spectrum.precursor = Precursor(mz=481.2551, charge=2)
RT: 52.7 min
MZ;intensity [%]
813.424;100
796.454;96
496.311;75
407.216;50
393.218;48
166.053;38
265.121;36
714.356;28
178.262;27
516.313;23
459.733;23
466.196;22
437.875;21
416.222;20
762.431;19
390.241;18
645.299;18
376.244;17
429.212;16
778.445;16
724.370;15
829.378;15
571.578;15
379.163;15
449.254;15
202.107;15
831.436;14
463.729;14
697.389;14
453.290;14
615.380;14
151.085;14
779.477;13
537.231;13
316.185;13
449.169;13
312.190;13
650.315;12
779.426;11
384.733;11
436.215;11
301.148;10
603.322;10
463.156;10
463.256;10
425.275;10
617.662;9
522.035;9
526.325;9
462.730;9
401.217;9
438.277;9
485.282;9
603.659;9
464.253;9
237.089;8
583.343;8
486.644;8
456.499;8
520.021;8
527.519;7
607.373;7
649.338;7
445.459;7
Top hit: LPTLASNVM(+15.99)
Reliability: almost certain
Monoisotopic mass: 960.4950 Da
Precursor mass error: +0.7 ppm
Backbone bonds with an ion: 6 of 8
Source protein: Nck-associated protein 1 (NCKAP1, Q9Y2A7)
Protein's organism: Homo sapiens
Measured neutral mass: 960.496 Da
Residues the ladder does not order: L1-T3
Ions assigned:
- y1+, 166.053
- y2+, 265.121
- internal SNV, 301.148
- b3+, 312.190
- y3+, 379.163
- b4+, 425.275
- y4-NH3+, 449.169
- precursor-CH4SO++, 449.254
- y4+, 466.196
- b5+, 496.311
- y5+, 537.231
- b6+, 583.343
- y6+, 650.315
- b7+, 697.389
- b8-H2O+, 778.445
- b8-NH3+, 779.426
- b8+, 796.454

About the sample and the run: Biological source: Homo sapiens. Conditions of this sample: material: brain tumor tissue; clinical group: medulloblastoma; extract: HLA class I immunoprecipitation (W6/32). Digestion protocol: none (no protease). Which instrument and fragmentation? Orbitrap Fusion Lumos and CID.